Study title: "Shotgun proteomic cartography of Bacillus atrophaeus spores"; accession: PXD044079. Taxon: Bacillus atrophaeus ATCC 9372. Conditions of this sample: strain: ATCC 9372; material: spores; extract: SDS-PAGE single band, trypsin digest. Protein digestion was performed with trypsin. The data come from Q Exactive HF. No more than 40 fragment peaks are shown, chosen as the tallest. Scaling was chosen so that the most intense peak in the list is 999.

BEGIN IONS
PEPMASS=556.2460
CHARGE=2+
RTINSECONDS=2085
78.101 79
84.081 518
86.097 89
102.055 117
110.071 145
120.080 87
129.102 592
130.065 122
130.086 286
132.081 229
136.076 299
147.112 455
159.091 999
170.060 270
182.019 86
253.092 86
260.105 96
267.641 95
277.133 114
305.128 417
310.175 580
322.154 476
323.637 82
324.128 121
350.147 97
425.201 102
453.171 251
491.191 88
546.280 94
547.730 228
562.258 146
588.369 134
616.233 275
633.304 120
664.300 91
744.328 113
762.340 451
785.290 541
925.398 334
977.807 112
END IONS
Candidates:
- WYEAHDYK (confidence 0.99)
Theoretical neutral mass: 1110.4771 Da; Error: +0.3 ppm; Cleavages seen: 7 of 7; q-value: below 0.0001; From protein: Spore peptidoglycan hydrolase (BATR1942_18690, A0ABN3ZFU9); Protein positions: 256-263; Protein's organism: Bacillus atrophaeus; Precursor neutral mass: 1110.477 Da
Annotation: K-NH3 immonium at 84.08, E immonium at 102.06, H immonium at 110.07, y1-H2O at 129.10, y1-NH3 at 130.09, Y immonium at 136.08, y1 at 147.11, W immonium at 159.09, internal-HD at 253.09, y2 at 310.18, a2 at 322.15, internal-AHD at 324.13, b2 at 350.15, y3 at 425.20, internal-EAHD at 453.17, prec-NH3++ at 547.73, y4 at 562.26, y5 at 633.30, y6-H2O at 744.33, y6 at 762.34, y7 at 925.40